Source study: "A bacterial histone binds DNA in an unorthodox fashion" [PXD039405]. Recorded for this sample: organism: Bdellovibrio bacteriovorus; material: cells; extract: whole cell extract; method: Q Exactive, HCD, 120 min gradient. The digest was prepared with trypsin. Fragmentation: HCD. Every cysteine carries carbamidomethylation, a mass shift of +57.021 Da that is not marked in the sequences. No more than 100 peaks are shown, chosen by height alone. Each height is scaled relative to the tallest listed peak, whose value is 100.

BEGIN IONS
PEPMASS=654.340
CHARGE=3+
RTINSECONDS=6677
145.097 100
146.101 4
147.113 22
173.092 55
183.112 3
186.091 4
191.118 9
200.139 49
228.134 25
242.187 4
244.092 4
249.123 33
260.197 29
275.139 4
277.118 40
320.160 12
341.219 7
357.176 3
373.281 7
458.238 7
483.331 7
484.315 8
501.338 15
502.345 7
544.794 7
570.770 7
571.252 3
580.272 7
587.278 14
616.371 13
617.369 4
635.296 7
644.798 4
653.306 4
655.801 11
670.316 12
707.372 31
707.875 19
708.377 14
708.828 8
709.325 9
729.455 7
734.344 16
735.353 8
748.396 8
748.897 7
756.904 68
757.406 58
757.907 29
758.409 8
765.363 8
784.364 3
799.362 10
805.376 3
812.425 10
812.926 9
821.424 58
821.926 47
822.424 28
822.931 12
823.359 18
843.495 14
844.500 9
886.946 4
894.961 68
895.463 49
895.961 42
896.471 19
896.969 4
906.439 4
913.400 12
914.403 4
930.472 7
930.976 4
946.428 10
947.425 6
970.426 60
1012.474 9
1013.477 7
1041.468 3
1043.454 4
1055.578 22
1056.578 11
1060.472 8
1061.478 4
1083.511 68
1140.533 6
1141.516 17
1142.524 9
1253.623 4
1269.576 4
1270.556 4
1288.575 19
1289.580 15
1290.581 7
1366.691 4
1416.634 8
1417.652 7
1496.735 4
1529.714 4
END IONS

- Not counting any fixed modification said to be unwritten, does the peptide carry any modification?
  No modification to report.

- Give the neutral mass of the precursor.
  1959.998 Da [(m/z − 1.00728) × 3].

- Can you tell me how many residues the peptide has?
  17 amino acid residues.

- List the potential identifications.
  TAFEVSRDPDNLDQLLK, confident, 99%

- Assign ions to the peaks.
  [(145.097, "a2"), (146.101, "a2 isotope"), (147.113, "y1"), (173.092, "b2"), (200.139, "int. NL-CO"), (228.134, "int. NL"), (242.187, "y2-H2O"), (244.092, "int. DQ"), (249.123, "int. FE-CO"), (260.197, "y2"), (277.118, "int. FE"), (320.160, "b3"), (357.176, "int. LDQ"), (373.281, "y3"), (458.238, "int. VSRD"), (483.331, "y4-H2O"), (484.315, "y4-NH3"), (501.338, "y4"), (502.345, "y4 isotope"), (616.371, "y5"), (617.369, "y5 isotope"), (635.296, "b6"), (707.372, "y12++"), (707.875, "y12++ isotope"), (708.377, "y12++ 2nd isotope"), (729.455, "y6"), (748.396, "y13-NH3++"), (748.897, "y13-NH3++ isotope"), (756.904, "y13++"), (757.406, "y13++ isotope"), (757.907, "y13++ 2nd isotope"), (758.409, "y13++ 3rd isotope"), (812.425, "y14-H2O++"), (812.926, "y14-H2O++ isotope"), (821.424, "y14++"), (821.926, "y14++ isotope"), (822.424, "y14++ 2nd isotope"), (822.931, "y14++ 3rd isotope"), (843.495, "y7"), (844.500, "y7 isotope"), (894.961, "y15++"), (895.463, "y15++ isotope"), (895.961, "y15++ 2nd isotope"), (906.439, "b8"), (930.472, "y16++"), (930.976, "y16++ isotope"), (1055.578, "y9"), (1056.578, "y9 isotope")]

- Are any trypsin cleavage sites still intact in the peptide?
  The sequence shows 1: after R7.

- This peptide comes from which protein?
  Twitching motility protein PilT (AZI85_12690, A0A150WBL0, Bdellovibrio bacteriovorus), residues 327 to 343 (shared; other genes: 2).

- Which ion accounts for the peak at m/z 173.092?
  The signal at m/z 173.092 corresponds to b2, namely the first 2 residues (TA), charge 1+.

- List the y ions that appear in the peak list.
  y1, y2, y3, y4, y5, y6, y7, y9, y12, y13, y14, y15 and y16.